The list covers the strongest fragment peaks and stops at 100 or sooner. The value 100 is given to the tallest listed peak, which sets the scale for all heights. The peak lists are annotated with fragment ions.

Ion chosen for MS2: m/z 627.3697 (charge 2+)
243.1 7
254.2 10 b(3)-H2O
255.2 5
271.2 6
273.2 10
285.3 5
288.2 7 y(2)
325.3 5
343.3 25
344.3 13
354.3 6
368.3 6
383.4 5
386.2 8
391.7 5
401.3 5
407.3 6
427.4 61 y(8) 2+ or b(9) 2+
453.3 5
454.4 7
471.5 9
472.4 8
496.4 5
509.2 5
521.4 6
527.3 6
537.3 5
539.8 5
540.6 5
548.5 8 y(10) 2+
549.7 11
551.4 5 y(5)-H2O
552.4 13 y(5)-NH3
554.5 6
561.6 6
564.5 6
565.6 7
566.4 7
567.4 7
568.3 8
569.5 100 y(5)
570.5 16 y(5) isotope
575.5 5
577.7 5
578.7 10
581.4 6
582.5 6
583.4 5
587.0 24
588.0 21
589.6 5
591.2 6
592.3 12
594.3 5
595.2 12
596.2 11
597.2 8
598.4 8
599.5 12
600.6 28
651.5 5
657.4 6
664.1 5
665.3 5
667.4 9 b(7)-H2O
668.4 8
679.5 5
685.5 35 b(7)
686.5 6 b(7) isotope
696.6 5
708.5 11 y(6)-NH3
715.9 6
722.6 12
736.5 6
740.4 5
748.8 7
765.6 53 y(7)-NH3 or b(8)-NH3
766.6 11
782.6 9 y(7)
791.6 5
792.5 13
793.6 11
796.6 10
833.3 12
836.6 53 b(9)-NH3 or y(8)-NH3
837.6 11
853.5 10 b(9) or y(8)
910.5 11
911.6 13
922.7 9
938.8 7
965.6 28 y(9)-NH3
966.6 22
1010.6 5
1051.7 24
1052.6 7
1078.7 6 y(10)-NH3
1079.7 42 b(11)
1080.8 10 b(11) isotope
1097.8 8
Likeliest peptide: GTLEAGRPAILR
Certainty: 99%
Error: -0.3 ppm
Share of listed intensity explained: 42%
Cleavages seen: 5 of 11
Stretches of unproven order: G1-T2, L3-A5, G6-R7, P8-I10

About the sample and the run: Cleaved with trypsin. Fragment tolerance: 0.5 m/z.